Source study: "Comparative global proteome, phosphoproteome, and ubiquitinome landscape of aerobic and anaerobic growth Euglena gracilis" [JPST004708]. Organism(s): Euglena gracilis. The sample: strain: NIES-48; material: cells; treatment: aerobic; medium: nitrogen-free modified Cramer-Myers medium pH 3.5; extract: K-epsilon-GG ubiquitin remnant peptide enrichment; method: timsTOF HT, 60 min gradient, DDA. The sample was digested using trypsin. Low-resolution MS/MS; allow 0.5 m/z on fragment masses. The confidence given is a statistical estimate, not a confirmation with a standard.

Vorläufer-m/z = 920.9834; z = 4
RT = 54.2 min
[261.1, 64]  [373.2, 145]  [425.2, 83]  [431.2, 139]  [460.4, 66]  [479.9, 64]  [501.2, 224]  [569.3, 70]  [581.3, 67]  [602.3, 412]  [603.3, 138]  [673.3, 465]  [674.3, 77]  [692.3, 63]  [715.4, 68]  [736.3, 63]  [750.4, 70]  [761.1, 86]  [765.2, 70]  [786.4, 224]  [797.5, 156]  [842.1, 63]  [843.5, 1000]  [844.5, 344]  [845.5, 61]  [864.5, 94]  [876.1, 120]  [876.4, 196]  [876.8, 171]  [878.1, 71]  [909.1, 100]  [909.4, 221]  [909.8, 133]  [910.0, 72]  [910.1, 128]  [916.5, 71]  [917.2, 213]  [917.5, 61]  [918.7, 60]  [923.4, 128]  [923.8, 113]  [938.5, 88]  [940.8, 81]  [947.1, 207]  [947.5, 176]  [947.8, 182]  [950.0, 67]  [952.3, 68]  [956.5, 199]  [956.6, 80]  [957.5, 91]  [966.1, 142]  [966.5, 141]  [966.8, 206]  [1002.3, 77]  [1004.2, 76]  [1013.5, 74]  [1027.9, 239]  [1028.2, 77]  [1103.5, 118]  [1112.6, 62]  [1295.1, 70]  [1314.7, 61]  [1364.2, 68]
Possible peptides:
1) LFLGPLSDGAPEHLKGELPGDYGFDVLGLATQPTR | 0.90
PTMs: none; Chemical formula: C168H258N42O51; Calculated monoisotopic mass: 3679.8886 Da; Precursor error: +4.3 ppm; Intensity explained: 47%; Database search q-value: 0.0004; Source protein: Chloroplast light-harvesting complex II protein Lhcbm3 (A4QPH9); Position in protein: 111-145; Measured neutral mass: 3679.904 Da
Fragment annotation: 843.5 [y8 or b8]; 673.3 [y6]; 602.3 [y5]; 501.2 [y4]; 786.4 [y7]; 909.4 [b26 3+]; 947.1 [y27 3+ or b27 3+]; 956.5 [y9]; 876.4 [b25 3+]; 373.2 [y3]; 966.1 [b28 3+]; 431.2 [b4]; 603.3 [y5 M+1]; 1103.5 [y32 3+ or b32 3+]; 938.5 [y9-H2O or b18 2+]; 674.3 [y6 M+1]; 916.5 [parent-H2O 4+]; 261.1 [b2]